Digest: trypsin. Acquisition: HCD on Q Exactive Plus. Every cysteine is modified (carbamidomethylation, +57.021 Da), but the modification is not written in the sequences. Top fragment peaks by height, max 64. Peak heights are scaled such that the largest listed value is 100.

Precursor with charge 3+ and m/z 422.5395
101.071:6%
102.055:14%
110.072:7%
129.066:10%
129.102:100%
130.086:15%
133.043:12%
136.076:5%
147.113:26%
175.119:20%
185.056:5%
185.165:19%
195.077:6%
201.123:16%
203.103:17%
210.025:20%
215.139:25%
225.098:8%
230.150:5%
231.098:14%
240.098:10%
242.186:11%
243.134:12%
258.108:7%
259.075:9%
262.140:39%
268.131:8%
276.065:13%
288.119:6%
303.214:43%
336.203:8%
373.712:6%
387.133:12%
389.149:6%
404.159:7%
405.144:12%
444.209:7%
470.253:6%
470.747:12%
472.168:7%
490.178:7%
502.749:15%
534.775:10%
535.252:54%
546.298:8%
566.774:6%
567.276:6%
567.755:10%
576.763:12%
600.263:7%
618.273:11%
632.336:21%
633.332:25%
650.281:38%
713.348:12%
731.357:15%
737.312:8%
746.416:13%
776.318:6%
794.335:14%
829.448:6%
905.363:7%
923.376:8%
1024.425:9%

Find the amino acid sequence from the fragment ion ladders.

Precursor neutral mass is 1264.597 Da (m/z 422.5395, charge state 3+).

y fragments, read from the C-terminus, starting with one water and one proton (19.018):
y1 147.113: +128.095 = K
y2 262.140: +115.027 = D
y4 535.252: +273.112 = a gap, perhaps C(+57.02) + L/I, or S + W
y5 650.281: +115.029 = D
y6 737.312: +87.031 = S
y7 794.335: +57.023 = G
y8 923.376: +129.041 = E
y9 1024.425: +101.049 = T
Last y -> MH+ (whole peptide): 241.18 = a gap, perhaps K + L/I

For the b series, read from the N-terminus and start from a proton (1.007):
b2 242.186: +241.179 = a gap, perhaps K + L/I
b? 731.357: +489.171 = a gap, not read here

Reading, N- to C-terminus: (241.179 Da)TEGSD(273.112 Da)DK (unresolved stretches are given as masses).

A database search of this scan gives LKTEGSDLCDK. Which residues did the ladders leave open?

LK accounts for the 241.179 gap (calc. 241.179).
LC(cam) accounts for the 273.112 gap (calc. 273.115).
Its calculated mass is 1264.597 Da, and the precursor gives 1264.597.

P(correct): 99%
Ion assignments: imm. E = 102.055 | y1-H2O = 129.102 | y1-NH3 = 130.086 | imm. C(cam) = 133.043 | y1 = 147.113 | b2 = 242.186 | y2 = 262.140 | y4++ = 268.131 | internal-TEG = 288.119 | internal-DLC = 389.149 | y3-H2O = 404.159 | y3-NH3 = 405.144 | y4 = 535.252 | y10-H2O++ = 567.755 | y10++ = 576.763 | y5 = 650.281 | b7-H2O = 713.348 | b7 = 731.357 | y6 = 737.312 | y7-H2O = 776.318 | y7 = 794.335 | y8-H2O = 905.363 | y8 = 923.376 | y9 = 1024.425